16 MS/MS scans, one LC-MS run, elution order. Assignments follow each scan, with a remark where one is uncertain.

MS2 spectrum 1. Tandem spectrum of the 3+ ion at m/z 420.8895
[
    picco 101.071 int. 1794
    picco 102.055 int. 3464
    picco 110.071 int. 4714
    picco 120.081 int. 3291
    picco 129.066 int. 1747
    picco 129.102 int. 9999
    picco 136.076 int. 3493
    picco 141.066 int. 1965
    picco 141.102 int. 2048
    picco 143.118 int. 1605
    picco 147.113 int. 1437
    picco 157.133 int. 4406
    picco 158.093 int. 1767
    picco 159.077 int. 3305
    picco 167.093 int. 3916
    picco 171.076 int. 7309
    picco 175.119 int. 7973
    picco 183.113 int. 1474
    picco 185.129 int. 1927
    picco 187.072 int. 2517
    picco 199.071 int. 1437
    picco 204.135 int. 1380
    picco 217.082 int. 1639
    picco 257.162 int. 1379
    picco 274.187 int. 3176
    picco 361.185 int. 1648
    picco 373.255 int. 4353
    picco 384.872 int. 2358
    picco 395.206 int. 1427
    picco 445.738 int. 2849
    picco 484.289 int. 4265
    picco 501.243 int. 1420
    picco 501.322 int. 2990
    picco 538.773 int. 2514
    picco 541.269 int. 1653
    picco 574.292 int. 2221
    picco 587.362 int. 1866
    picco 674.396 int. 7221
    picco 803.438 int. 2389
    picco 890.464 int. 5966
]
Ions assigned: no ion series assigned
Peptide call: not identified

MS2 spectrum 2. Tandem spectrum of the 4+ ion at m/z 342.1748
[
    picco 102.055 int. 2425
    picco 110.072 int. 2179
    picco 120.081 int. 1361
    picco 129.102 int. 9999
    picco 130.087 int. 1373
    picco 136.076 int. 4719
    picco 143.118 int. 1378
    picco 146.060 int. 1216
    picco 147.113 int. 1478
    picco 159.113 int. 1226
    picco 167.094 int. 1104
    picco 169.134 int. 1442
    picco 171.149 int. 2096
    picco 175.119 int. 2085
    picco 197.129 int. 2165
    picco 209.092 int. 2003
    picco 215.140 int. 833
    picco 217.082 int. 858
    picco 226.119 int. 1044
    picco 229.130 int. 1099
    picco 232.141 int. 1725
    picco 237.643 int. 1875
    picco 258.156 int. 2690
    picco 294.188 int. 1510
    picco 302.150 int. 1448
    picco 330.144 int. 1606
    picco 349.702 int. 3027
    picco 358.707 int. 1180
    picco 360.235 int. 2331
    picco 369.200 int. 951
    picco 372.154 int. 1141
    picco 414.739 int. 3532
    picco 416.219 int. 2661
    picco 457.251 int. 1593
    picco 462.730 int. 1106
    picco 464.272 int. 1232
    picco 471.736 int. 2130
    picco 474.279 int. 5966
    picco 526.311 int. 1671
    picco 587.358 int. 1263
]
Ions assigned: 102.055 -> Imm-E, 136.076 -> Imm-Y, 175.119 -> y1, 226.119 -> b2-NH3, 229.130 -> y3-NH3++, 237.643 -> y3++, 294.188 -> y4++, 349.702 -> y5-H2O++, 358.707 -> y5++, 360.235 -> y2, 416.219 -> y6++, 457.251 -> y3-NH3, 471.736 -> y7-H2O++, 474.279 -> y3, 587.358 -> y4
Peptide call: NKYEDEINK(cam)R, probability 0.75

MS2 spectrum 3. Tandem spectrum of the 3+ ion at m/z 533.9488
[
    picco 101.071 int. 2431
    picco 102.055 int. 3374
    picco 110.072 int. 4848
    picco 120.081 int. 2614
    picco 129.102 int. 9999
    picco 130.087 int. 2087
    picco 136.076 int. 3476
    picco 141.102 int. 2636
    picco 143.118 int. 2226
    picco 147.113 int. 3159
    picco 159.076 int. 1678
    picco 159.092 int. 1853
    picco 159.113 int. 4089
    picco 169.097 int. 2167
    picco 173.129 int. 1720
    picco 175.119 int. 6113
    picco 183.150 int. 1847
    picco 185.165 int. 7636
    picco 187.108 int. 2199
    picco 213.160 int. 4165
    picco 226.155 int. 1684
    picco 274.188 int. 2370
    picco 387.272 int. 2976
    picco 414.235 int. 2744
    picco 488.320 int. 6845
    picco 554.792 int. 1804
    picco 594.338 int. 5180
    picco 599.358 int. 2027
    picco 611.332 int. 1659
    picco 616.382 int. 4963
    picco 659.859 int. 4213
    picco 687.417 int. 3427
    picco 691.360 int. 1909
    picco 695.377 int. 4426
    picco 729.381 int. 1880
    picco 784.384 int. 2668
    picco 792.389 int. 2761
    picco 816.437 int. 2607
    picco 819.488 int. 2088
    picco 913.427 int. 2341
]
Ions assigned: 101.071 -> Imm-Q, 102.055 -> Imm-E, 175.119 -> y1, 274.188 -> y2, 387.272 -> y3, 414.235 -> b3, 488.320 -> y4, 599.358 -> y5-NH3, 616.382 -> y5, 687.417 -> y6, 784.384 -> b7, 913.427 -> b8
Peptide call: KLD(cam)PGSEEAQTLVR, probability 0.60 / (cam)-KLDPGSEEAQTLVR, probability 0.05
Too few site-determining ions to place the modification firmly.

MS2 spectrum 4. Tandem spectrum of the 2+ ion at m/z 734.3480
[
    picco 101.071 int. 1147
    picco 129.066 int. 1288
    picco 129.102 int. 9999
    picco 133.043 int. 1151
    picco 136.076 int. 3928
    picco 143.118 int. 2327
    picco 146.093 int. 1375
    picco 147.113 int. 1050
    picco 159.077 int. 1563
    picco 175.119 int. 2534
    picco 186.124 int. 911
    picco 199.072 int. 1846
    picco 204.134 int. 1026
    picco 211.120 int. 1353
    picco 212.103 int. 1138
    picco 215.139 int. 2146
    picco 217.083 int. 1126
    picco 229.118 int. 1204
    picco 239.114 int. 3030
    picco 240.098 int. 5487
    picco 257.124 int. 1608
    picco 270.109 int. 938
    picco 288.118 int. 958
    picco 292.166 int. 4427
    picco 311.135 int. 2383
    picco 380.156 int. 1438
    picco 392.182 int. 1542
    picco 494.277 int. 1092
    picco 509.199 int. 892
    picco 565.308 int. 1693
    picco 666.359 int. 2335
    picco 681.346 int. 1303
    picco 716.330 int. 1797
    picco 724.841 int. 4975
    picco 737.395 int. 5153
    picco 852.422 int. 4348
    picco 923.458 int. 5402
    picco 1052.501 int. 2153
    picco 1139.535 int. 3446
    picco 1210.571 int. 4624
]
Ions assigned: 101.071 -> a1, 159.077 -> internal-AS, 175.119 -> y1, 199.072 -> internal-SE-H2O, 217.083 -> internal-SE, 239.114 -> b2-H2O, 240.098 -> b2-NH3, 257.124 -> b2, 270.109 -> internal-ASE-H2O, 288.118 -> internal-ASE, 311.135 -> b3-NH3, 494.277 -> y4, 565.308 -> y5, 666.359 -> y6, 724.841 -> precursor-H2O++, 737.395 -> y7, 852.422 -> y8, 923.458 -> y9, 1052.501 -> y10, 1139.535 -> y11, 1210.571 -> y12
Peptide call: QQASEADATATAFR via the M+1 peak, probability 0.99
Mods: none
Formula: C60H95N19O24
Monoisotopic mass: 1465.6797 Da
Matched intensity: 59%
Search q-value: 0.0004
Taxon: Equus caballus

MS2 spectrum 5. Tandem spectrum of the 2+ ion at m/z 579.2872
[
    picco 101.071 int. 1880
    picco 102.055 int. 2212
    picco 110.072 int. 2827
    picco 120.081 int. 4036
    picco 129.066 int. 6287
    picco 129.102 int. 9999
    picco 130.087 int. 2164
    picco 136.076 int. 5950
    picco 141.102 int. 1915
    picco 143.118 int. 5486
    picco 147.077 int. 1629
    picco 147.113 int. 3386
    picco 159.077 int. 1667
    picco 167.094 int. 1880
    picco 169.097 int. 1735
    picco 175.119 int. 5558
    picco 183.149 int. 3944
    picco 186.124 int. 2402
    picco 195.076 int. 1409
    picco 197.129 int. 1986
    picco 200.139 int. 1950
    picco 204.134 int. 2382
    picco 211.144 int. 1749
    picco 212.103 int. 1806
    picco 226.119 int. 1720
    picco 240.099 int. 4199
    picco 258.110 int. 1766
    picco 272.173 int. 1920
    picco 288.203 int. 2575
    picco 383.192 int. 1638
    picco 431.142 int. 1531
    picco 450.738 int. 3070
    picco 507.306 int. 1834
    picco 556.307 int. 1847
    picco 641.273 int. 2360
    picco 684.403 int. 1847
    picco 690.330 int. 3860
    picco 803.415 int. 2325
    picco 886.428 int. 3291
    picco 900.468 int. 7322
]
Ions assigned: 101.071 -> Imm-Q, 102.055 -> a1, 129.102 -> y1-H2O, 130.087 -> y1-NH3, 147.113 -> y1, 240.099 -> b2-H2O, 258.110 -> b2, 383.192 -> internal-PLD(cam), 431.142 -> internal-D(cam)EE, 450.738 -> y7++, 641.273 -> internal-PLD(cam)EE, 690.330 -> y5, 803.415 -> y6, 900.468 -> y7
Peptide call: EQPLD(cam)EELK, probability 0.25 / EQPLDEE(cam)LK, probability 0.25 / EQPLDE(cam)ELK, probability 0.25
Too few site-determining ions to place the modification firmly.

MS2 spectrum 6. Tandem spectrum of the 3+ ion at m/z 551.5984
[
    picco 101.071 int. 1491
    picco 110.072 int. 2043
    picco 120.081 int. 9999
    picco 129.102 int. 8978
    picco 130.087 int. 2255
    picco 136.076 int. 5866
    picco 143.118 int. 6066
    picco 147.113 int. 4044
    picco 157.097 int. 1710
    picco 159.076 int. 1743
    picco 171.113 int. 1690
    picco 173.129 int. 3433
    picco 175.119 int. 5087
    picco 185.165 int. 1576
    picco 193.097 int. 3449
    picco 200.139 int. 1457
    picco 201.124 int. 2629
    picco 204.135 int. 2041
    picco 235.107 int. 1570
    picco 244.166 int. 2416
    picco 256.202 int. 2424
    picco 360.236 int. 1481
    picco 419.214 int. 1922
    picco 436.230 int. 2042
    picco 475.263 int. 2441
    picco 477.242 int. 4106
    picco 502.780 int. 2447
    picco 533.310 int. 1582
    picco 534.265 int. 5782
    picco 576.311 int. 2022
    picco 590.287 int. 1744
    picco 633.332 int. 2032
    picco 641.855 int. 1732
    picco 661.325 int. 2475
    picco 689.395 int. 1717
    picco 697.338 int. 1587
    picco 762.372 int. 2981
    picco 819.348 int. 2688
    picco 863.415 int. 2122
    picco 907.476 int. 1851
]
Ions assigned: 120.081 -> Imm-F, 129.102 -> y1-H2O, 130.087 -> y1-NH3, 143.118 -> a2, 147.113 -> y1, 171.113 -> b2, 475.263 -> y3, 590.287 -> y4, 661.325 -> b6, 762.372 -> y6, 863.415 -> y7
Peptide call: LGVEFDETTADD(cam)RK, probability 0.50

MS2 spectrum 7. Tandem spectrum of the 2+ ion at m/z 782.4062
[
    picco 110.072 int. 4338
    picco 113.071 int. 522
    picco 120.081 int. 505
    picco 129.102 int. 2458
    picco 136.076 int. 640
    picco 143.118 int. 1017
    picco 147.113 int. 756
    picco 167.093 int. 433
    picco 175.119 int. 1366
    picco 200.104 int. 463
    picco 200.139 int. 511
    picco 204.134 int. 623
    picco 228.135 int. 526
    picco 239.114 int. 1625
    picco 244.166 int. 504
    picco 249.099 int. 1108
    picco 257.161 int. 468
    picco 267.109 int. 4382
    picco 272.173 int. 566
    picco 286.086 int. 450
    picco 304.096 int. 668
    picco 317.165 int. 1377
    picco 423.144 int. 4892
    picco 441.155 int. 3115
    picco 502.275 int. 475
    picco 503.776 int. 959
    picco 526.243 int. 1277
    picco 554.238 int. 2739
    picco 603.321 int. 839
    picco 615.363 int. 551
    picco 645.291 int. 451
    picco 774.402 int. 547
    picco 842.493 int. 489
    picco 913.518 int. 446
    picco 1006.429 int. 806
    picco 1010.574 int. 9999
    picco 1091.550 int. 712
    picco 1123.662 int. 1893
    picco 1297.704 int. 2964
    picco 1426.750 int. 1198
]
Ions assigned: no ion series assigned
Peptide call: none found

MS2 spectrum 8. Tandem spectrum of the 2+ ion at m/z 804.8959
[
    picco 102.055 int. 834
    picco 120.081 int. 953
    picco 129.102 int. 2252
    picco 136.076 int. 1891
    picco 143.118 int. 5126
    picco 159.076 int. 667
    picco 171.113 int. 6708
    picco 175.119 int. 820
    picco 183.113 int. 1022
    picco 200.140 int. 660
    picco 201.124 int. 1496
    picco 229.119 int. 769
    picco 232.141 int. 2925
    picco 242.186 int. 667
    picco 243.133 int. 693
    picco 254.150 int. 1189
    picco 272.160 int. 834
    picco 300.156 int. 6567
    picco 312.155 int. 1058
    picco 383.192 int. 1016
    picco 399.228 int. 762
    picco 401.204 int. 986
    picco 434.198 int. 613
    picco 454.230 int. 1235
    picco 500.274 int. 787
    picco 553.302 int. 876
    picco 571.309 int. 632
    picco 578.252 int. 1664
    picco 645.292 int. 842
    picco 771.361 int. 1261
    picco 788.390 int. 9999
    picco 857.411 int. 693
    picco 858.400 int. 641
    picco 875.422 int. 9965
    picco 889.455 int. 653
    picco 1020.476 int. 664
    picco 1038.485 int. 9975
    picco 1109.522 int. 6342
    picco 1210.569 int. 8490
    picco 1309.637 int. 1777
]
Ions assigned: 102.055 -> Imm-E, 136.076 -> Imm-Y, 143.118 -> a2, 171.113 -> b2, 175.119 -> y1, 183.113 -> internal-VT-H2O, 201.124 -> internal-VT, 229.119 -> internal-EV, 243.133 -> internal-LE, 272.160 -> a3, 300.156 -> b3, 399.228 -> b4, 401.204 -> internal-EVTA, 434.198 -> y3, 500.274 -> b5, 553.302 -> b6-H2O, 571.309 -> b6, 578.252 -> y5, 771.361 -> y7-NH3, 788.390 -> y7, 857.411 -> y8-H2O, 858.400 -> y8-NH3, 875.422 -> y8, 1020.476 -> y9-H2O, 1038.485 -> y9, 1109.522 -> y10, 1210.569 -> y11, 1309.637 -> y12
Peptide call: GLEVTAYSPLGSSD(cam)R, probability 0.65

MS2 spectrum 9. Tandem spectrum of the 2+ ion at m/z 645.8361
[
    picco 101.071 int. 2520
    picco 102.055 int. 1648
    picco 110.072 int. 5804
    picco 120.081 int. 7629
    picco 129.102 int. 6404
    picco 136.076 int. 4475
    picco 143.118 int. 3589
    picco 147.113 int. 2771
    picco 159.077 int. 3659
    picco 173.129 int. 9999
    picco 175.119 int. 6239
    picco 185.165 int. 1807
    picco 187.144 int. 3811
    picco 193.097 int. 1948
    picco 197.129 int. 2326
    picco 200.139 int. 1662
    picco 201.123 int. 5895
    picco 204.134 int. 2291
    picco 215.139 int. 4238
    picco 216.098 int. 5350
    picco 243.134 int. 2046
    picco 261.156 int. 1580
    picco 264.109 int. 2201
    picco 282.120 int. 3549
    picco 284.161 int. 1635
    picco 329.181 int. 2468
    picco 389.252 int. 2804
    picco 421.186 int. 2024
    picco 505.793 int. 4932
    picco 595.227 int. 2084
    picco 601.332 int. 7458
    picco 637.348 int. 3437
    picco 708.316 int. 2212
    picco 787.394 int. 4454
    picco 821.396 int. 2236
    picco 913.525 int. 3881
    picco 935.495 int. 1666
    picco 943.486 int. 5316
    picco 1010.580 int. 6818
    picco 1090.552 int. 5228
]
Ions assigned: 120.081 -> Imm-F, 173.129 -> a2, 175.119 -> y1, 201.123 -> b2, 389.252 -> y3, 601.332 -> y5, 787.394 -> b7, 943.486 -> y8, 1090.552 -> y9
Peptide call: TVFGVE(cam)PDLTR, probability 0.75

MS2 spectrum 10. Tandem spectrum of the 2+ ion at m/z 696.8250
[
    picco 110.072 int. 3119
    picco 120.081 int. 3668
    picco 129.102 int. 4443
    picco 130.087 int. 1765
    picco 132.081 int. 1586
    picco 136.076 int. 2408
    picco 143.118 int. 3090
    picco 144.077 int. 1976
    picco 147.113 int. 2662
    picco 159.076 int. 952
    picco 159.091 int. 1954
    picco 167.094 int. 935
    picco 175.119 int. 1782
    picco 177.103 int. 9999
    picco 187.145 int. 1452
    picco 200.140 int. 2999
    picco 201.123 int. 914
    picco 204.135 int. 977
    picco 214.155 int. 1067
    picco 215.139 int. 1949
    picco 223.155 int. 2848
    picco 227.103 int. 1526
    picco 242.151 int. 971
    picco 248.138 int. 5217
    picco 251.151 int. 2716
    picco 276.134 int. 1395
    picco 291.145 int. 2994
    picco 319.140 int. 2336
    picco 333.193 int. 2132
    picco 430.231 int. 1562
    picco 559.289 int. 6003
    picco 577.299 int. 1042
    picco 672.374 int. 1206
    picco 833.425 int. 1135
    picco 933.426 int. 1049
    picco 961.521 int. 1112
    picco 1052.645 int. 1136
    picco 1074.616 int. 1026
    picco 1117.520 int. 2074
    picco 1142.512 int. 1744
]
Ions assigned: 120.081 -> Imm-F, 129.102 -> y1-H2O, 130.087 -> y1-NH3, 147.113 -> y1, 159.076 -> internal-AS, 159.091 -> Imm-W, 177.103 -> a1, 227.103 -> internal-PE, 248.138 -> a2, 276.134 -> b2, 333.193 -> y2, 559.289 -> y4, 672.374 -> y5, 1117.520 -> y9
Peptide call: (cam)-FASENDLPEWK, probability 0.70

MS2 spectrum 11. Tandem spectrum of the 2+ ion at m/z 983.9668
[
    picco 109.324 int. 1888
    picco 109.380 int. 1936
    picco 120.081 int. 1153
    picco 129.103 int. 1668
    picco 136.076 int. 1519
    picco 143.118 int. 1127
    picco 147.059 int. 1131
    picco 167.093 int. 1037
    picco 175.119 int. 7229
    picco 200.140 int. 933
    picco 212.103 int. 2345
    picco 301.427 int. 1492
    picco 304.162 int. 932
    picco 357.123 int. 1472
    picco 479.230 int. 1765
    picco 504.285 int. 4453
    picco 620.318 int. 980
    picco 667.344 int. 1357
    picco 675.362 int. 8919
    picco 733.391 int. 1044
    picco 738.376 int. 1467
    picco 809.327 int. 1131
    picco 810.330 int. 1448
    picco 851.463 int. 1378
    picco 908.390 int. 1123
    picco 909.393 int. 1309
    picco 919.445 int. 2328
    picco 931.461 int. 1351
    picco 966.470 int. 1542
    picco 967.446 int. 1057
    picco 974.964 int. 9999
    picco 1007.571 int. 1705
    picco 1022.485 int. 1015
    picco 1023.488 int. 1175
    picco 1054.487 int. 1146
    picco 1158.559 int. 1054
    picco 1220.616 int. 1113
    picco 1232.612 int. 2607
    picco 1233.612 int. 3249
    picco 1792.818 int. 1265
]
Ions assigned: no ion series assigned
Peptide call: no peptide assigned

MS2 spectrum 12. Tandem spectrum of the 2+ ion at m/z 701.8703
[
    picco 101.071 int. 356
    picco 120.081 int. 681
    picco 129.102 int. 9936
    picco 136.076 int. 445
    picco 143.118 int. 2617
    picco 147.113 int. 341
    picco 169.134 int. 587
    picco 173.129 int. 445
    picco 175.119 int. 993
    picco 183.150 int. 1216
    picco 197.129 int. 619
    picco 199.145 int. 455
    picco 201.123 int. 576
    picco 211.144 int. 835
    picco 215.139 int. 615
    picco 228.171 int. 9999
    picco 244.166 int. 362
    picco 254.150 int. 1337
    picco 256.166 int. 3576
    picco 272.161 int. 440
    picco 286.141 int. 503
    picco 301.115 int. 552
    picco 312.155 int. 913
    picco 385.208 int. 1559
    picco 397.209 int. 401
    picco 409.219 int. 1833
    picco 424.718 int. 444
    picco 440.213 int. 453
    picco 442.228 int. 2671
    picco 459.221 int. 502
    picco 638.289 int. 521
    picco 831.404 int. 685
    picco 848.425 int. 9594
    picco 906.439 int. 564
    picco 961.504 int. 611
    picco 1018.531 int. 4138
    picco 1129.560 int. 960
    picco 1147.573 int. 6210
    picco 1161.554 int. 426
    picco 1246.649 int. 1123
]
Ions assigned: 120.081 -> Imm-F, 129.102 -> a1, 175.119 -> y1, 183.150 -> internal-LP-CO, 211.144 -> internal-LP, 228.171 -> a2, 256.166 -> b2, 286.141 -> internal-VEG, 385.208 -> b3, 397.209 -> internal-EGLP, 409.219 -> y3, 424.718 -> y7++, 440.213 -> internal-PIND, 442.228 -> b4, 638.289 -> y5, 831.404 -> y7-NH3, 848.425 -> y7, 961.504 -> y8, 1018.531 -> y9, 1129.560 -> y10-H2O, 1147.573 -> y10, 1246.649 -> y11
Peptide call: (cam)-VVEGLPINDFSR, probability 0.75

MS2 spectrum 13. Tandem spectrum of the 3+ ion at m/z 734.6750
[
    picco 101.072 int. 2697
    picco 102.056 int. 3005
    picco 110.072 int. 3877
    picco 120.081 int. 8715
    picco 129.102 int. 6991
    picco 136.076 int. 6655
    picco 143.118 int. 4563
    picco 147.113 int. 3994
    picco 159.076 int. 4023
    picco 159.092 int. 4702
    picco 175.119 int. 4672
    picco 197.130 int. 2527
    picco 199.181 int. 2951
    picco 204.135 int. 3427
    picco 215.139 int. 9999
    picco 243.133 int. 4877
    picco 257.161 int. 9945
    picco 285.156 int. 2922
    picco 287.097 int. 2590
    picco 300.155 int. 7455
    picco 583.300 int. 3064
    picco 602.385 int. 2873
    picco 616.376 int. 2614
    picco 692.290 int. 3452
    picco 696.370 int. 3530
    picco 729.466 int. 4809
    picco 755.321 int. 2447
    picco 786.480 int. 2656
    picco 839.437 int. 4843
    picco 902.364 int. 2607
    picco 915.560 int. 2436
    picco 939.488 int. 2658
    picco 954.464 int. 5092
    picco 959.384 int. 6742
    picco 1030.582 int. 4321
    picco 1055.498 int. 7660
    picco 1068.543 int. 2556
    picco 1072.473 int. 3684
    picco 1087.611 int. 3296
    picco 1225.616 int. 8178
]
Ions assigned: 102.056 -> Imm-E, 120.081 -> Imm-F, 129.102 -> y1-H2O, 136.076 -> Imm-Y, 147.113 -> y1, 159.076 -> b1, 692.290 -> b6, 755.321 -> y6
Peptide call: (cam)-TAFDEAIAELDTLNEDSYK, probability 0.35

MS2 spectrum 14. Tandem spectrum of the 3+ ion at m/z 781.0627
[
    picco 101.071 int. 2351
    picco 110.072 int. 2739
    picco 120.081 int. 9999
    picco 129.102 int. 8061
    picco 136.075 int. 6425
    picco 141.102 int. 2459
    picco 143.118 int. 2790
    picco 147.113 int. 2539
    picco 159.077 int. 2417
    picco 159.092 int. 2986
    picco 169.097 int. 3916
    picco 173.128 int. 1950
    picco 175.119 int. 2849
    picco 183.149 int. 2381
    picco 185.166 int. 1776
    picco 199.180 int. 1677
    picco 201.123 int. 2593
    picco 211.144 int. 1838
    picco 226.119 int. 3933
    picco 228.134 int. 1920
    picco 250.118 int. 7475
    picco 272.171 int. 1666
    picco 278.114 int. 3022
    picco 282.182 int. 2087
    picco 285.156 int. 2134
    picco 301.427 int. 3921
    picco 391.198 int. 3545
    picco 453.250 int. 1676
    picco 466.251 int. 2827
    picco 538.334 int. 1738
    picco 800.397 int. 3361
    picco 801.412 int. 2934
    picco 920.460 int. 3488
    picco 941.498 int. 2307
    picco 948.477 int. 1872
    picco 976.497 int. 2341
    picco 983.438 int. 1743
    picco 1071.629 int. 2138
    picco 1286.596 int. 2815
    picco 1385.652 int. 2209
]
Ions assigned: 110.072 -> Imm-H, 120.081 -> Imm-F, 136.075 -> Imm-Y, 175.119 -> y1, 250.118 -> a2, 272.171 -> y2, 278.114 -> b2, 282.182 -> internal-LPA, 285.156 -> internal-ING, 391.198 -> b3, 466.251 -> y3, 1286.596 -> y10, 1385.652 -> y11
Peptide call: NYLPAINGIVFLVDC(cam)ADH(cam)PR, probability 0.40

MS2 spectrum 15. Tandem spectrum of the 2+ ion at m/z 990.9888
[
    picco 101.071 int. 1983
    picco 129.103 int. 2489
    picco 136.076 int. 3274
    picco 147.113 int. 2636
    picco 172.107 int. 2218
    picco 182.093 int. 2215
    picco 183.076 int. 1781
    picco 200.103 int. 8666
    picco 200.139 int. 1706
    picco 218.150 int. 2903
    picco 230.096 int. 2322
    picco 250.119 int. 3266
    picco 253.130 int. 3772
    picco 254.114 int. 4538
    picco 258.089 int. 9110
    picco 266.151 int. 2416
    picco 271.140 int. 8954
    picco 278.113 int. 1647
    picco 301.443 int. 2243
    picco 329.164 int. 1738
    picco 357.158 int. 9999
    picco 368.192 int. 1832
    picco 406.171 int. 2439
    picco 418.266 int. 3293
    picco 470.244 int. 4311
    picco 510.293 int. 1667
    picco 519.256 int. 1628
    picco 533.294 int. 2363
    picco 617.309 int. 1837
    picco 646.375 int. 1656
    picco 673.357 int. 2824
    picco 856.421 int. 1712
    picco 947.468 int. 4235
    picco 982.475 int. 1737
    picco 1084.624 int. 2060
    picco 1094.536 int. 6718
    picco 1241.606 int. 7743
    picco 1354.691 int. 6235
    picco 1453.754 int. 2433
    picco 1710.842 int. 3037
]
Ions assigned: 101.071 -> a1, 129.103 -> y1-H2O, 147.113 -> y1, 172.107 -> a2, 182.093 -> b2-H2O, 183.076 -> b2-NH3, 200.103 -> b2, 200.139 -> y2-H2O, 218.150 -> y2, 230.096 -> internal-PC(cam)-CO, 253.130 -> b3-H2O, 254.114 -> b3-NH3, 258.089 -> internal-PC(cam), 271.140 -> b3, 357.158 -> internal-PC(cam)V, 368.192 -> b4, 418.266 -> y4, 470.244 -> internal-PC(cam)VL, 533.294 -> y5, 617.309 -> internal-PC(cam)VLF, 646.375 -> y6, 947.468 -> y8, 982.475 -> precursor-NH3++, 1094.536 -> y9, 1241.606 -> y10, 1354.691 -> y11, 1453.754 -> y12, 1710.842 -> y14
Peptide call: QAAPC(cam)VLFFD(cam)ELDSIAK, probability 0.40 / QAAPC(cam)VLFFDE(cam)LDSIAK, probability 0.35
Too few site-determining ions to place the modification firmly.

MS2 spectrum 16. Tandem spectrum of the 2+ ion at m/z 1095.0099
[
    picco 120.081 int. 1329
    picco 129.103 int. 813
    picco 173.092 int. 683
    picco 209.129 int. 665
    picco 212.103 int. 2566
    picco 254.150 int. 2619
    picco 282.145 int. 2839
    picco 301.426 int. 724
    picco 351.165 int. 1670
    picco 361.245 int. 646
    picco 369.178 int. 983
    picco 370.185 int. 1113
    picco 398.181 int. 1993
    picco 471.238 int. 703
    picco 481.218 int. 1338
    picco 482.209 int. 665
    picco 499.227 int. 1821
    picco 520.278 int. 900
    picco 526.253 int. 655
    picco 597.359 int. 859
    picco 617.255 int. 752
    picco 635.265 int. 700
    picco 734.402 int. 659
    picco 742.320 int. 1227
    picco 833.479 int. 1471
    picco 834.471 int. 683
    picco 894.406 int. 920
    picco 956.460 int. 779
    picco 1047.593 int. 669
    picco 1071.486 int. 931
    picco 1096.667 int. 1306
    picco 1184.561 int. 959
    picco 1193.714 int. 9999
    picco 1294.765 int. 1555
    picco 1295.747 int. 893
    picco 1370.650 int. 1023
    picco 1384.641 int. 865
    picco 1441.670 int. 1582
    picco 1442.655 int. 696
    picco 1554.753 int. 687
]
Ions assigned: 120.081 -> Imm-F, 129.103 -> y1-H2O, 173.092 -> b2, 526.253 -> y4, 617.255 -> b6-H2O, 635.265 -> b6, 742.320 -> y6, 956.460 -> y8, 1071.486 -> y9, 1184.561 -> y10, 1370.650 -> y11, 1441.670 -> y12, 1554.753 -> y13
Peptide call: TAFDEAIAE(cam)LDTLSEESYK, probability 0.75

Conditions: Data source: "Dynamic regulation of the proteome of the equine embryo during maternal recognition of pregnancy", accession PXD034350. The material is from Equus caballus. Embryo samples concentrated on 10K Amicon filters, short SDS-PAGE, in-gel reduction, alkylation, LysC and trypsin digestion; nano-LC on a 50 cm C18 EasySpray column coupled to a Q Exactive HF-X, data-dependent acquisition, MaxQuant analysis. The sample: material: embryo (conceptus). The digest was prepared with trypsin. The method of fragmentation was HCD.